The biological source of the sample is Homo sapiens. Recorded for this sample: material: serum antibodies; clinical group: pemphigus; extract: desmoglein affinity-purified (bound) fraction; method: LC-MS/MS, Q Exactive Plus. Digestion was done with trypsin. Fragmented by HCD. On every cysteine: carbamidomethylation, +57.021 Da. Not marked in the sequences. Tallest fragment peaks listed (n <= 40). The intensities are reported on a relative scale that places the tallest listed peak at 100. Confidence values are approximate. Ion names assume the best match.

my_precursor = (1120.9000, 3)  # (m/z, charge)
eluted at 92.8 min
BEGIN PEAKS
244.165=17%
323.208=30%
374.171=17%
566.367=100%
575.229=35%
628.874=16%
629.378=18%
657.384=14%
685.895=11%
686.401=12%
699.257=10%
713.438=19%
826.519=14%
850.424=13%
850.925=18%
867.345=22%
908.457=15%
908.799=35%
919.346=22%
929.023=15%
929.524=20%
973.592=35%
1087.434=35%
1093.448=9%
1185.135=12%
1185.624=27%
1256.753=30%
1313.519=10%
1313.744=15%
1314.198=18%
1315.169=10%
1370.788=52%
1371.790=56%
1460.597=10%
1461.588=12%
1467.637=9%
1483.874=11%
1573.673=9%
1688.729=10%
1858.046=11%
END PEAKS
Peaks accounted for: y2 at 244.165, internal-PPK at 323.208, y5 at 566.367, y11(2+) at 628.874, y11(2+) iso1 at 629.378, y12(2+) at 657.384, y13(2+) at 685.895, y13(2+) iso1 at 686.401, y6 at 713.438, y7 at 826.519, y8 at 973.592, y11 at 1256.753, y12 at 1313.744, y13 at 1370.788, y13 iso1 at 1371.790, y14 at 1483.874
Interpretation: [Acetyl]-SCDTPPPCPRCPAPELLGGPSVFLFPPKPK
Match confidence: highly likely
Runners-up: nothing close
PTMs: acetylation on the N-terminus; Chemical formula: C152H234N38O42S3; Error: +8.2 ppm; Share of listed intensity explained: 53%; Backbone bonds with an ion: 9 of 29; Residues the ladder does not order: S1-L16, P20-V22, P26-K28, P29-K30